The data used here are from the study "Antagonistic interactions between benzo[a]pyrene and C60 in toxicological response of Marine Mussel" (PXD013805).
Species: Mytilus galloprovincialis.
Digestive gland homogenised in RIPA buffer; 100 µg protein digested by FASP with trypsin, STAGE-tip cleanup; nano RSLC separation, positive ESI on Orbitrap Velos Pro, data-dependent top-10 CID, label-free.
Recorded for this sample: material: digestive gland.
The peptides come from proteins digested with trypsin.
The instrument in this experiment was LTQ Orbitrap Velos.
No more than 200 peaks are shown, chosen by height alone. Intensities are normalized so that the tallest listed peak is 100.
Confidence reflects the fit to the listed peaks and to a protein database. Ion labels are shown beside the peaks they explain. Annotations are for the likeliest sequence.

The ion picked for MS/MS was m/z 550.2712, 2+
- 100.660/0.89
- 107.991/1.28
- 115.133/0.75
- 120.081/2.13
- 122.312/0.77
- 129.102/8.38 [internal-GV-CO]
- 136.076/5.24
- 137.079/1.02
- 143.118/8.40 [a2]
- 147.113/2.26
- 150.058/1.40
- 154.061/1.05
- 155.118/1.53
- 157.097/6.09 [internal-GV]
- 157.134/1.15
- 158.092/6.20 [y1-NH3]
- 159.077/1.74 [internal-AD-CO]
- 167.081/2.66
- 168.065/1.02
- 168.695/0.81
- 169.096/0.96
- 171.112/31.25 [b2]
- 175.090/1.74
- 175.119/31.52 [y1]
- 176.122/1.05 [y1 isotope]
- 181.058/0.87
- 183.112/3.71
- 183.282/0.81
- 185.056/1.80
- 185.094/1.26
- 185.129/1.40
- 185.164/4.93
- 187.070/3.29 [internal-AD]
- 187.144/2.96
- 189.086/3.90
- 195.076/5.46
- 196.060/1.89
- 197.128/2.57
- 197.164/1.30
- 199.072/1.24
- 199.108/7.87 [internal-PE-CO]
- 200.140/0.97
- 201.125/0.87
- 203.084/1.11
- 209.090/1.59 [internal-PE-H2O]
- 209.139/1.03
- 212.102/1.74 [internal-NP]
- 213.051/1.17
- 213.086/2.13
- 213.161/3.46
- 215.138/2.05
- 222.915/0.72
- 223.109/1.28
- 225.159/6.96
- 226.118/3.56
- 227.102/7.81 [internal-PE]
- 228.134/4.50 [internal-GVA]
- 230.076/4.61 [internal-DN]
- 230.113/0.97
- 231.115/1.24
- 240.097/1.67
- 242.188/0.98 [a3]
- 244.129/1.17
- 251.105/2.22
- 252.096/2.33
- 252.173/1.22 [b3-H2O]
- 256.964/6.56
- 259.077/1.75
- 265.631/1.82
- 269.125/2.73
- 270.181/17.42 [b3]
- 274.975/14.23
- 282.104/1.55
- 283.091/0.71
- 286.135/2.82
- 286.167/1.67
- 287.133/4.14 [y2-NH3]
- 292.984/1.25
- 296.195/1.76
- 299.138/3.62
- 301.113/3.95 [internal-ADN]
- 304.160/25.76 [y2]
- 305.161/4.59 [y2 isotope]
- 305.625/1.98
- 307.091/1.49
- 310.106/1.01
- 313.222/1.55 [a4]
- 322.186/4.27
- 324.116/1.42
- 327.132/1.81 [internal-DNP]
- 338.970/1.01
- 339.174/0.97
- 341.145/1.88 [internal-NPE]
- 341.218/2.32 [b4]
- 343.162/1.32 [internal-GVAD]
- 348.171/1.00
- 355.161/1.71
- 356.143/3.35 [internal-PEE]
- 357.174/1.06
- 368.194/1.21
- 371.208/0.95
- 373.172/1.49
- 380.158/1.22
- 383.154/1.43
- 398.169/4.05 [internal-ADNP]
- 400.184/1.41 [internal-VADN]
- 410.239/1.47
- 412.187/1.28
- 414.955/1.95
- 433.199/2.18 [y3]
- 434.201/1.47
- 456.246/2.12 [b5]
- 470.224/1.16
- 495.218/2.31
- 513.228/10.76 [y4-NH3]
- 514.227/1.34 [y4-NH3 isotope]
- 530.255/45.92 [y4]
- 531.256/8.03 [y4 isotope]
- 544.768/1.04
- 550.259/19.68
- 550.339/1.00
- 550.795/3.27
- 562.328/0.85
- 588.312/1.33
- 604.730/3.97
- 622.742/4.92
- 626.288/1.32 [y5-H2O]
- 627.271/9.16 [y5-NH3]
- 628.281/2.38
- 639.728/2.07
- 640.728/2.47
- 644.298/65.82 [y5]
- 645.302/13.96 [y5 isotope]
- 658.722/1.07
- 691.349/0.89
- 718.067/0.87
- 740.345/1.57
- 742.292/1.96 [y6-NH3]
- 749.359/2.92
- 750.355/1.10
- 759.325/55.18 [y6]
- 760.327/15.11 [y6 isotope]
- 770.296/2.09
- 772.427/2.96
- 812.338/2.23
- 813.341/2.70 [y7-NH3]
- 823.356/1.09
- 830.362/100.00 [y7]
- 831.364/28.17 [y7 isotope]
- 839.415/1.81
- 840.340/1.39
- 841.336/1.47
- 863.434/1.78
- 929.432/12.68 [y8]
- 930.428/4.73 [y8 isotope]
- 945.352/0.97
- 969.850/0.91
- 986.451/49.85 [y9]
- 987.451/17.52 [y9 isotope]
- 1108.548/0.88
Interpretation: LGVADNPEER (almost certain)
Monoisotopic mass: 1098.5306 Da | Bond coverage: 9 of 9 | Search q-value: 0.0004 | Organism: Mytilus galloprovincialis